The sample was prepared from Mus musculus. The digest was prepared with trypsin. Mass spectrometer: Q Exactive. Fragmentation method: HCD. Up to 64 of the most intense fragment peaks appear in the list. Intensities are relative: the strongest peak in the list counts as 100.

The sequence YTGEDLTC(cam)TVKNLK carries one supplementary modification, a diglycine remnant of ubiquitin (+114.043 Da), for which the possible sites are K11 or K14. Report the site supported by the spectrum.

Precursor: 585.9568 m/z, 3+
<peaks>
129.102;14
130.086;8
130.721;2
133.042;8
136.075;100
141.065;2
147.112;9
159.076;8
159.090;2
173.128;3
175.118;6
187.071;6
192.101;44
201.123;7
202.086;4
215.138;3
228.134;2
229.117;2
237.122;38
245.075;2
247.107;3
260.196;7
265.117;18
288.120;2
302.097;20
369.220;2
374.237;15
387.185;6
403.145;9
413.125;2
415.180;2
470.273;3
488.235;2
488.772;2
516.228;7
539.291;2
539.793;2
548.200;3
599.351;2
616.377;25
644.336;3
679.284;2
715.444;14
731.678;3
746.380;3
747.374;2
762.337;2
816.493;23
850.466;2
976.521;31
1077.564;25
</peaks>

It is K11, and not K14, that fits y1 at 147.112 and y2 at 260.196. The modification is placed on K11, which gives YTGEDLTC(cam)TVK(gg)NLK.

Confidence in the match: confident
Peak annotations:
129.102,y1-H2O
130.086,y1-NH3
133.042,C(cam) immonium
136.075,Y immonium
141.065,TG-H2O internal
147.112,y1
159.076,TG internal
173.128,TV-CO internal
187.071,GE internal
201.123,TV internal
215.138,LT internal
228.134,NL internal
229.117,DL internal
237.122,a2
245.075,ED internal
247.107,b2-H2O
260.196,y2
265.117,b2
288.120,TGE internal
302.097,GED internal
374.237,y3
403.145,TGED internal
415.180,GEDL internal
470.273,K(gg)NL internal
488.772,y7^2
539.291,y8^2
539.793,y8^2+i
548.200,b5-H2O
599.351,y4-NH3
616.377,y4
644.336,y10-H2O^2
679.284,b6
715.444,y5
746.380,y12^2
762.337,b7-H2O
816.493,y6
976.521,y7
1077.564,y8